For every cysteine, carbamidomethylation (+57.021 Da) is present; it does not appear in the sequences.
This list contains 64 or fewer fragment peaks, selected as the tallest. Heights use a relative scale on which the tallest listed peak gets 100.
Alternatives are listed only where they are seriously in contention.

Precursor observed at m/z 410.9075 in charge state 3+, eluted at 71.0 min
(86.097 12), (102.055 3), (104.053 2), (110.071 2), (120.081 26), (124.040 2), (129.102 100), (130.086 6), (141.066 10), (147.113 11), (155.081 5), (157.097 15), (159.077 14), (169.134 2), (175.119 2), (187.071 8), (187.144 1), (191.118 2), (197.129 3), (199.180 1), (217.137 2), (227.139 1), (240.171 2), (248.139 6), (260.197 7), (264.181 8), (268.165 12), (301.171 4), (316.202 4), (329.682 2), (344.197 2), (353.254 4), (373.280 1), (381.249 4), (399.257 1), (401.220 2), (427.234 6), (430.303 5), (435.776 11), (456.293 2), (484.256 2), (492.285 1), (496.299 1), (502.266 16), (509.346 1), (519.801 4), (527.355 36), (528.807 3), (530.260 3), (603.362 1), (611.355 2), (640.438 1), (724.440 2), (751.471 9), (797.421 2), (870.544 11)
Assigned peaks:
129.102,a(2)
527.355,y(5)
120.081,imm(F)
157.097,b(2)
159.077,int GE-CO
268.165,int LPG
86.097,imm(L/I)
147.113,y(1)
870.544,y(8)-H2O
435.776,y(8)-H2O++
264.181,y(5)++
187.071,int GE
260.197,y(2)
130.086,y(1)-NH3
155.081,int PG
430.303,y(4)
381.249,int LPGL
528.807,y(10)-H2O++
102.055,imm(E)
373.280,y(3)
640.438,y(6)
187.144,y(3)++
Match: GVGEFTLPGLLK - 99%
Elemental formula: C58H95N13O16 | Calculated mass: 1229.7020 Da | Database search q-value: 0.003 | Order not fixed by the main ion series: G1-V2, G3-T6

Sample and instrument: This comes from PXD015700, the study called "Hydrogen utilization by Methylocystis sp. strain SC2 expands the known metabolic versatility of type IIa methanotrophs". The biological material was derived from Methylocystis hydrogenophila. Experimental condition: strain: SC2; material: cells. Protease for the digest: trypsin. What were the spectra measured on? Q Exactive.